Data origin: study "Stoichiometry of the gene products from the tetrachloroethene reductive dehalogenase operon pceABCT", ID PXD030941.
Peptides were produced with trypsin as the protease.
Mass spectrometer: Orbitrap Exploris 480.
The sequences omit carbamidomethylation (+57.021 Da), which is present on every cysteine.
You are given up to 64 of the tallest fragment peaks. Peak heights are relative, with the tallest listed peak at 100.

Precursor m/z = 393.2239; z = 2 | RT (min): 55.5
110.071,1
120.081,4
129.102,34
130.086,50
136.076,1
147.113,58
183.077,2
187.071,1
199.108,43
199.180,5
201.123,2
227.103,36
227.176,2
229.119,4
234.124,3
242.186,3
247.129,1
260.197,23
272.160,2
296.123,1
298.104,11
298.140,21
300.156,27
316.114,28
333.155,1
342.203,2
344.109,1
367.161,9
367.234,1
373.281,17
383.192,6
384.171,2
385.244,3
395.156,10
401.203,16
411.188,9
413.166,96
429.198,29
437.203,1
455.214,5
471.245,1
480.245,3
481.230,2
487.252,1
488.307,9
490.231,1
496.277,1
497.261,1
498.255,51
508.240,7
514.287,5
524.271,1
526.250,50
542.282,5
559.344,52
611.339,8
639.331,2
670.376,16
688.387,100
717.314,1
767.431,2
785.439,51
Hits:
1. PEADLIK - 99%
Theoretical neutral mass: 784.4331 Da; Error: +0.2 ppm; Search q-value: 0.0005; Termini: one end was not made by the enzyme
Peak annotations:
110.071,1 ?
120.081,4 ?
129.102,34 y1-18
130.086,50 y1-17
136.076,1 ?
147.113,58 y1
183.077,2 ?
187.071,1 internal AD
199.108,43 a2
199.180,5 internal LI-28
201.123,2 internal DL-28
227.103,36 b2
227.176,2 internal LI
229.119,4 internal DL
234.124,3 ?
242.186,3 y2-18
247.129,1 ?
260.197,23 y2
272.160,2 ?
296.123,1 ?
298.104,11 internal EAD-18
298.140,21 b3
300.156,27 internal ADL
316.114,28 internal EAD
333.155,1 ?
342.203,2 internal DLI
344.109,1 ?
367.161,9 ?
367.234,1 ?
373.281,17 y3
383.192,6 ?
384.171,2 ?
385.244,3 ?
395.156,10 b4-18
401.203,16 ?
411.188,9 ?
413.166,96 b4
429.198,29 internal EADL
437.203,1 ?
455.214,5 ?
471.245,1 ?
480.245,3 ?
481.230,2 ?
487.252,1 ?
488.307,9 y4
490.231,1 ?
496.277,1 ?
497.261,1 ?
498.255,51 a5
508.240,7 b5-18
514.287,5 ?
524.271,1 ?
526.250,50 b5
542.282,5 ?
559.344,52 y5
611.339,8 a6
639.331,2 b6
670.376,16 y6-18
688.387,100 y6
717.314,1 ?
767.431,2 ?
785.439,51 parent